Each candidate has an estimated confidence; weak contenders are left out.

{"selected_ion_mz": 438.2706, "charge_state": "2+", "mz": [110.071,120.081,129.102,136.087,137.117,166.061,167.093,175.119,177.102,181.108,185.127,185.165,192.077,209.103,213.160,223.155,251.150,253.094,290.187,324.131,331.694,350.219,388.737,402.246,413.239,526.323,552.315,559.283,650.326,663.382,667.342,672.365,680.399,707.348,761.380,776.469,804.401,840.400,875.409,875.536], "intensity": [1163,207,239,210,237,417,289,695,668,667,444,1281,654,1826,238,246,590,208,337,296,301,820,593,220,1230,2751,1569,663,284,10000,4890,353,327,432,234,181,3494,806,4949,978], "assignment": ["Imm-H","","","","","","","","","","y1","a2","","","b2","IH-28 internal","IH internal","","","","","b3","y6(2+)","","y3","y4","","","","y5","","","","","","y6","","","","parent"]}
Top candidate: VIHLVER(+10)
Match confidence: 0.99
PTMs: a heavy SILAC label on R7 | Bonds covered: 5 of 6 | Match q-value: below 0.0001 | Source protein: Large proline-rich protein BAG6 (BAG6, P46379) | Residues whose order the peaks leave open: V5-E6

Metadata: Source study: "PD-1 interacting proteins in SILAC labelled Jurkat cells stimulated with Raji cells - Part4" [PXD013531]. Organism(s): Homo sapiens. Jurkat-PD-1-OST cells mixed with SILAC heavy (Lys8/Arg10) Raji cells plus SEE, lysed in n-dodecyl-β-maltoside, Strep-Tactin affinity purification, trypsin digestion; Orbitrap Fusion Lumos HCD data-dependent acquisition. Experimental condition: strain: Jurkat T cells with heavy-labelled Raji B cells; material: PD-1-OST affinity-purified complexes from cell lysate; extract: Strep-Tactin affinity purification. Proteins were subjected to digestion with trypsin. Measured on Orbitrap Fusion Lumos. Note that fragments of known charge are reported as if singly charged.